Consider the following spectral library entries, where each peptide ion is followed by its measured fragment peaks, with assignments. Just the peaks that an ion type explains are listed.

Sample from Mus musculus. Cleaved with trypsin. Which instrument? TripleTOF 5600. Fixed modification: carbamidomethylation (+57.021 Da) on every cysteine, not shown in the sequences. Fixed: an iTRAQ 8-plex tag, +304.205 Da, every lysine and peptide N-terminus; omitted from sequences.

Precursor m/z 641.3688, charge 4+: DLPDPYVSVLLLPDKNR
136.08 316 = Y immonium
159.11 212 = internal-VS-CO
175.12 132 = y1
187.11 274 = internal-VS
199.18 132 = internal-LL-CO
227.18 141 = internal-LL
268.17 147 = internal-VSV-H2O
286.18 91 = internal-VSV
300.19 264 = internal-SVL
305.21 193 = tag ion
361.24 101 = y3++
420.24 999 = b1
505.32 101 = a2
533.32 560 = b2
580.36 121 = y7++
630.38 91 = b3
704.43 94 = y3-NH3
721.46 272 = y3
745.39 907 = b4
842.46 141 = b5
916.51 151 = y5-NH3
933.53 954 = y5
1046.62 195 = y6
1159.70 212 = y7
1173.60 101 = b8-H2O
Posterior probability: 0.99

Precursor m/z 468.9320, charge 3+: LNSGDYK
136.08 816 = Y immonium
305.21 356 = tag ion
418.30 447 = b1
451.32 999 = y1
532.34 240 = b2
614.38 137 = y2
791.42 257 = b5
Posterior probability: 0.90

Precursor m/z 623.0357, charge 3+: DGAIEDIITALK
305.21 235 = tag ion
420.24 151 = b1
451.31 655 = y1
477.27 110 = b2
520.30 165 = a3
548.30 401 = b3
564.39 320 = y2
635.43 124 = y3
661.39 220 = b4
718.47 41 = y4-H2O
736.49 194 = y4
790.44 165 = b5
849.57 41 = y5
905.45 999 = b6
1018.53 276 = b7
1131.62 55 = b8
1214.64 31 = b9-H2O
Posterior probability: 0.99

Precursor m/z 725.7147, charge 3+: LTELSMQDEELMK
305.21 198 = tag ion
418.29 172 = b1
451.32 999 = y1
582.36 190 = y2
648.38 223 = b3
761.47 115 = b4
830.49 112 = b5-H2O
848.50 151 = b5
961.54 70 = b6-H2O
Posterior probability: 0.99

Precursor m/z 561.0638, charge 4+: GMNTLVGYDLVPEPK
136.07 276 = Y immonium
193.10 246 = internal-GY-CO
199.11 301 = internal-PE-CO
201.12 72 = internal-DL-CO
221.09 150 = internal-GY
227.10 163 = internal-PE
229.12 69 = internal-DL
279.10 103 = internal-YD
305.21 104 = tag ion
336.12 277 = internal-GYD
362.23 412 = b1
435.19 78 = internal-VGYD
451.31 360 = y1
465.28 132 = a2
493.27 248 = b2
548.37 999 = y2
579.32 46 = a3
607.31 484 = b3
659.40 44 = y3-H2O
680.37 132 = a4
690.35 87 = b4-H2O
708.37 92 = b4
774.46 271 = y4
803.44 109 = b5-H2O
821.45 351 = b5
920.53 106 = b6
977.54 92 = b7
1255.63 95 = b9
Posterior probability: 0.99